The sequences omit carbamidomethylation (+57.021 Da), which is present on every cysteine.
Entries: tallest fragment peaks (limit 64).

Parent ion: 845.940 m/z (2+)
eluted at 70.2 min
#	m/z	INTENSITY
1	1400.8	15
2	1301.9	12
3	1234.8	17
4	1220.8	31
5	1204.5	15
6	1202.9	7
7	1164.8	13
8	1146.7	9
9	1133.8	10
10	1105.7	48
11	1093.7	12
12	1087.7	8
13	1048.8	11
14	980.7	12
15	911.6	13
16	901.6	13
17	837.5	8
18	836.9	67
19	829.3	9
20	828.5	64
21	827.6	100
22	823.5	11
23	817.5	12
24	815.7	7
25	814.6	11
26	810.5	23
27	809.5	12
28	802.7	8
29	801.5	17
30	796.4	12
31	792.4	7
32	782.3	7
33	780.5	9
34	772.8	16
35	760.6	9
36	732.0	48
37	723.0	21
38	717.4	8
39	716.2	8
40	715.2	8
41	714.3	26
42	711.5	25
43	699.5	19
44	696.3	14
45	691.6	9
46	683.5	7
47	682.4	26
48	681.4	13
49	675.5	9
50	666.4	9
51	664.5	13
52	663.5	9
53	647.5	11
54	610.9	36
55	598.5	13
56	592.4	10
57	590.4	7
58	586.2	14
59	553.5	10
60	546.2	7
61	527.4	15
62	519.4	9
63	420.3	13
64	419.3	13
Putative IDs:
1. VELEN(deam)GHTVLAHVSGK 99%
Monoisotopic mass: 1689.8686 Da; Matched intensity: 39%; Bond coverage: 11 of 15; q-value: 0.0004; From protein: Translation initiation factor IF-1 (infA, P20458); Residues: 24-39; Species: Bacillus subtilis; Measured neutral mass: 1689.865 Da; Order taken from the database: G6-H7, H12-V13, S14-K16
What each peak is: {"y5": 527.4, "y11^2": 553.5, "b5": 586.2, "y6": 598.5, "y12^2": 610.9, "y13^2": 675.5, "y7": 711.5, "y14^2": 732.0, "b7": 780.5, "y15^2": 796.4, "y8": 810.5, "prec-H2O^2": 836.9, "y9": 911.6, "b10": 1093.7, "y11": 1105.7, "b11-H2O": 1146.7, "b11": 1164.8, "y12": 1220.8, "b13": 1400.8}

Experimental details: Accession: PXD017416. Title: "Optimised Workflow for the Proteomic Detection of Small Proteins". Sample source (organism): Bacillus subtilis subsp. subtilis str. 168. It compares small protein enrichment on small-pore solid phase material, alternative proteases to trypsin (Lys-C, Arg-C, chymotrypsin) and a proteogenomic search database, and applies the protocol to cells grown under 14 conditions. Conditions of this sample: strain: 168 trp+; material: cells; extract: trypsin digest; method: LTQ Orbitrap Elite, CID. Protein cleavage by trypsin. Acquired with CID fragmentation. Fragment tolerance: 0.5 m/z.